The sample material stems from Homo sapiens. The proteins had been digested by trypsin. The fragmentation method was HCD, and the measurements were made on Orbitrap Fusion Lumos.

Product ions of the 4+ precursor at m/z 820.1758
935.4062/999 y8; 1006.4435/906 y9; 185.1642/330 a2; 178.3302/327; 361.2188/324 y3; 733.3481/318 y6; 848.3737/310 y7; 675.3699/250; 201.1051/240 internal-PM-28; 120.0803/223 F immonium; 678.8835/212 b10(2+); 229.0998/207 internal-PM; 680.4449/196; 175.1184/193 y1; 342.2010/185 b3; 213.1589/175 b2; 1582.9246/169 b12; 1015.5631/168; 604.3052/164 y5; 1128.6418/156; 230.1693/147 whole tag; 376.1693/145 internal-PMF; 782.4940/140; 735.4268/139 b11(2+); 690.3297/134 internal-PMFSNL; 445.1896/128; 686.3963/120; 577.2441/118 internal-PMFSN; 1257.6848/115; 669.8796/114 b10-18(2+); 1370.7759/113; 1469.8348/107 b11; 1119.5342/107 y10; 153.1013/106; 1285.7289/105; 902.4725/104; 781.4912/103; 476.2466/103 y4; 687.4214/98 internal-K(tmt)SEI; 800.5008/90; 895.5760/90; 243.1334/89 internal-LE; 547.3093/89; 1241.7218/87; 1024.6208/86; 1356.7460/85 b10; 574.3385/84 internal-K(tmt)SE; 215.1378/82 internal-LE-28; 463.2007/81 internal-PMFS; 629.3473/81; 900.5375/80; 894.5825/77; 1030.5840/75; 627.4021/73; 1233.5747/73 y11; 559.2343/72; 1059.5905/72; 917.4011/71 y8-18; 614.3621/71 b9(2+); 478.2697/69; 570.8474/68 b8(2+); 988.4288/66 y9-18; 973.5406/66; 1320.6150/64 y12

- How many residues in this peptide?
  Peptide length = 27 residues.

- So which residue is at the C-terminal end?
  That is arginine (R).

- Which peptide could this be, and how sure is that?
  VLELDNVK(tmt)SEIIPMFSNLASDEQDSVR
Confidence: 99%

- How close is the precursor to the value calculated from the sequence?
  Compared with the calculated m/z (820.1760), the error amounts to -0.3 ppm.

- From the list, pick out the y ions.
  y1, y3, y4, y5, y6, y7, y8, y9, y10, y11 and y12.